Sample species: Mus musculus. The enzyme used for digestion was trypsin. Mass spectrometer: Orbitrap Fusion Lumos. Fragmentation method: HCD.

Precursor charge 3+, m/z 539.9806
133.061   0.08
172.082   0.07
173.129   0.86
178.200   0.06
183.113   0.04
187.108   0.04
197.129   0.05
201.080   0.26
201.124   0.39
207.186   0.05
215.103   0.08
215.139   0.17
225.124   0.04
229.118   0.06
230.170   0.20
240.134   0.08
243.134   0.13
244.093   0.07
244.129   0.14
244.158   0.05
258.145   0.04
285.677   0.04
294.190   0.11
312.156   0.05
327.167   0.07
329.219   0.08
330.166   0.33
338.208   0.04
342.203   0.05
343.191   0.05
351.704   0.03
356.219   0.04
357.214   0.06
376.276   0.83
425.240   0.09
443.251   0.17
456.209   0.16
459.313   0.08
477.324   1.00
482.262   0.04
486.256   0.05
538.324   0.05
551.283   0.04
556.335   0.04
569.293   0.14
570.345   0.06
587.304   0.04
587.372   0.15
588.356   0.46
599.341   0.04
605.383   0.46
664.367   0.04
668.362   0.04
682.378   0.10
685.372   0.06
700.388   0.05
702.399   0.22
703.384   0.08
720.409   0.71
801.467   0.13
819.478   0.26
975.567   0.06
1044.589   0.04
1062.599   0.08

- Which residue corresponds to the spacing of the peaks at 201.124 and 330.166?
  The peaks are 129.042 apart, matching glutamate (E) with residue mass 129.043.

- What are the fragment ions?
  a(2)+ (173.13), b(2)-H2O+ (183.11), internal-VD-CO (187.11), b(2)+ (201.12), internal-VD (215.10), internal-EL-CO (215.14), internal-EL-H2O (225.12), internal-VE (229.12), tag ion (230.17), internal-LSG-H2O (240.13), internal-EL (243.13), internal-DQ (244.09), internal-SGV (244.13), internal-LSG (258.15), y(3)-H2O++ (294.19), b(3)-H2O+ (312.16), b(3)+ (330.17), internal-ELL-H2O (338.21), internal-VEL (342.20), y(4)-H2O++ (351.70), internal-ELL (356.22), internal-LSGV (357.21), y(1)+ (376.28), b(4)-H2O+ (425.24), b(4)+ (443.25), y(2)-H2O+ (459.31), y(2)+ (477.32), b(5)-H2O+ (538.32), b(5)+ (556.34), y(3)-H2O+ (587.37), y(3)+ (605.38), b(7)-H2O+ (682.38), b(7)+ (700.39), y(4)-H2O+ (702.40), y(4)-NH3+ (703.38), y(4)+ (720.41), y(5)-H2O+ (801.47), y(5)+ (819.48), y(7)+ (975.57), y(8)-H2O+ (1044.59), y(8)+ (1062.60)

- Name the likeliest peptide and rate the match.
  TVELLSGVVDQTK(tmt)
Posterior probability: 99%

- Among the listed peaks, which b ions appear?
  b2, b3, b4, b5 and b7.

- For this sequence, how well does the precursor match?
  Taking 539.9802 as the calculated m/z, the error equals +0.7 ppm.

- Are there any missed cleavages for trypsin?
  No site was missed.